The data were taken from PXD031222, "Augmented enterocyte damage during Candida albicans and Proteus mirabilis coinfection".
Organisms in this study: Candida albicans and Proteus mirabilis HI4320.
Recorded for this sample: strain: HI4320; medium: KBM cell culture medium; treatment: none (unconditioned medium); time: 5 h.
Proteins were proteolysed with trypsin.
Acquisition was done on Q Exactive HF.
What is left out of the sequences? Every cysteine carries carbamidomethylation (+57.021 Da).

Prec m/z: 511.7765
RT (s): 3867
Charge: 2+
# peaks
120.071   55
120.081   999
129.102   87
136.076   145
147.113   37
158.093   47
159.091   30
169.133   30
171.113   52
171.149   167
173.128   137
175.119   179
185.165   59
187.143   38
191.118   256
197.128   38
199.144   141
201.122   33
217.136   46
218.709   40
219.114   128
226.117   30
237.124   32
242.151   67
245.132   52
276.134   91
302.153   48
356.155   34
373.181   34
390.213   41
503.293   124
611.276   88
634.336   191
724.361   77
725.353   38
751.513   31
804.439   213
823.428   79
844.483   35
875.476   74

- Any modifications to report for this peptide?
  Modifications to report: none.

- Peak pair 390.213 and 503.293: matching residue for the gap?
  The residue mass of leucine or isoleucine (L/I) is 113.084, which matches the gap of 113.080.

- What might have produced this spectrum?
  * FAGLMLQSR: 0.99

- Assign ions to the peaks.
  120.081 is imm. F | 158.093 is y(1)-NH3 | 171.113 is internal-GL | 175.119 is y(1) | 191.118 is a(2) | 217.136 is internal-LM-CO | 219.114 is b(2) | 242.151 is internal-LQ | 245.132 is internal-LM | 276.134 is b(3) | 302.153 is internal-GLM | 373.181 is y(3)-NH3 | 390.213 is y(3) | 503.293 is y(4) | 634.336 is y(5) | 804.439 is y(7) | 875.476 is y(8)

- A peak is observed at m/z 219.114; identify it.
  Identity of m/z 219.114: b(2) - the first 2 residues (FA), charge 1+.